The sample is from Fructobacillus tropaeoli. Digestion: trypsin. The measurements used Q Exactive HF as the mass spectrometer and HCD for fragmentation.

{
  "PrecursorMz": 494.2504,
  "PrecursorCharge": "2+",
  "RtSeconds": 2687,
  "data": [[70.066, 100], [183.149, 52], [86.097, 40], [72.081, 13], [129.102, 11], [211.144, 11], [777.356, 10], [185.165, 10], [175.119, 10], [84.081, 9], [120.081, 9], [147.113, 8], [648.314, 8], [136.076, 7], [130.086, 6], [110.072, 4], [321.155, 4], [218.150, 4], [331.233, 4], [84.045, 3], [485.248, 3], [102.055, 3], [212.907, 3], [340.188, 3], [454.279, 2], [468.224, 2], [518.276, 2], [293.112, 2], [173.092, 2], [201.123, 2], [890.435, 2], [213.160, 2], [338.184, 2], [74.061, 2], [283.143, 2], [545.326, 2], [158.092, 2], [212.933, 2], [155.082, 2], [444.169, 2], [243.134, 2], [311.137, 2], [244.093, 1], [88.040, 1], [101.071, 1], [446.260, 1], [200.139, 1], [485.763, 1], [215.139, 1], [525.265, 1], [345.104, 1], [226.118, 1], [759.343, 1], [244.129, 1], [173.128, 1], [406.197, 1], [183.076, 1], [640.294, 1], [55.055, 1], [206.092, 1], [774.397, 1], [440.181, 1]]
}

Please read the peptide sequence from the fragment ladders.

The precursor, m/z 494.2504 with charge state 2+, has neutral mass 986.486 Da.

The y series goes from the C-terminus, and its starting value is water plus a proton (19.018):
y1 175.119: +156.101 = R
y2 338.184: +163.065 = Y
y3 485.248: +147.064 = F
y4 648.314: +163.066 = Y
y5 777.356: +129.042 = E
y6 890.435: +113.079 = L/I
MH+ - last y ion: 97.06 = P

b ladder as read from the N-terminus, with a proton (1.007) as the base:
b2 211.144: +210.137 = perhaps L/I + P (order unknown)
b3 340.188: +129.044 = E

The peptide matched here is PIEYFYR; its mass is calculated as 986.486 Da. The ladders do not distinguish L from I.

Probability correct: 0.99
Assigned peaks: imm(P) at 70.066; a2 at 183.149; imm(L/I) at 86.097; b2 at 211.144; y5 at 777.356; y1 at 175.119; imm(F) at 120.081; y4 at 648.314; imm(Y) at 136.076; y2-17 at 321.155; imm(E-18) at 84.045; y3 at 485.248; imm(E) at 102.055; b3 at 340.188; y3-17 at 468.224; int EY at 293.112; y6 at 890.435; y2 at 338.184; int YF-28 at 283.143; y1-17 at 158.092; int IE at 243.134; int YF at 311.137; int IE-28 at 215.139; y5-18 at 759.343; int IEY at 406.197; int EYF at 440.181